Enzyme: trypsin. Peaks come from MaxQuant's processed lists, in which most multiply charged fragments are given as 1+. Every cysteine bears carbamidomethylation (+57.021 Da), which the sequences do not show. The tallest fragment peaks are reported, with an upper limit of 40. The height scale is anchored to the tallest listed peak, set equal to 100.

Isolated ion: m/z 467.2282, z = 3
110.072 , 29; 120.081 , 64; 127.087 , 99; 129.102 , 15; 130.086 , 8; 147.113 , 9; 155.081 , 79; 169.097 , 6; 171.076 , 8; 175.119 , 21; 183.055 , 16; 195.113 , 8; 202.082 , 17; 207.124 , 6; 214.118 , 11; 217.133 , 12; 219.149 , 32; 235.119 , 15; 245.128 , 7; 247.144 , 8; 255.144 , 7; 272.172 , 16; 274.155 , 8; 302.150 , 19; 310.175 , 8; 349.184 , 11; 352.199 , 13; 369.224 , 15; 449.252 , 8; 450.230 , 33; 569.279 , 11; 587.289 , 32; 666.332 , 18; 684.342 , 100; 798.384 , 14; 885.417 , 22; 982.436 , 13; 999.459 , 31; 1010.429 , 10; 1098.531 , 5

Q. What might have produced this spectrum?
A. GPFVNSNPHTSSR (99%)

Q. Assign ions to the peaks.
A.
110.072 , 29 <immonium H>; 120.081 , 64 <immonium F>; 127.087 , 99 <a2>; 129.102 , 15 <unknown>; 130.086 , 8 <unknown>; 147.113 , 9 <unknown>; 155.081 , 79 <b2>; 169.097 , 6 <unknown>; 171.076 , 8 <unknown>; 175.119 , 21 <y1>; 183.055 , 16 <unknown>; 195.113 , 8 <unknown>; 202.082 , 17 <int NS>; 207.124 , 6 <int PH-CO>; 214.118 , 11 <int VN>; 217.133 , 12 <unknown>; 219.149 , 32 <int FV-CO>; 235.119 , 15 <int PH>; 245.128 , 7 <y2-NH3>; 247.144 , 8 <int FV>; 255.144 , 7 <unknown>; 272.172 , 16 <unknown>; 274.155 , 8 <a3>; 302.150 , 19 <b3>; 310.175 , 8 <unknown>; 349.184 , 11 <y3>; 352.199 , 13 <unknown>; 369.224 , 15 <unknown>; 449.252 , 8 <unknown>; 450.230 , 33 <y4>; 569.279 , 11 <y5-H2O>; 587.289 , 32 <y5>; 666.332 , 18 <y6-H2O>; 684.342 , 100 <y6>; 798.384 , 14 <y7>; 885.417 , 22 <y8>; 982.436 , 13 <y9-NH3>; 999.459 , 31 <y9>; 1010.429 , 10 <unknown>; 1098.531 , 5 <y10>

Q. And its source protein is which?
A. Disks large homolog 5 isoform X1 (LOC118271678, A0A9R0ET45, Spodoptera frugiperda), residues 1114 to 1126 (shared; other genes: 2).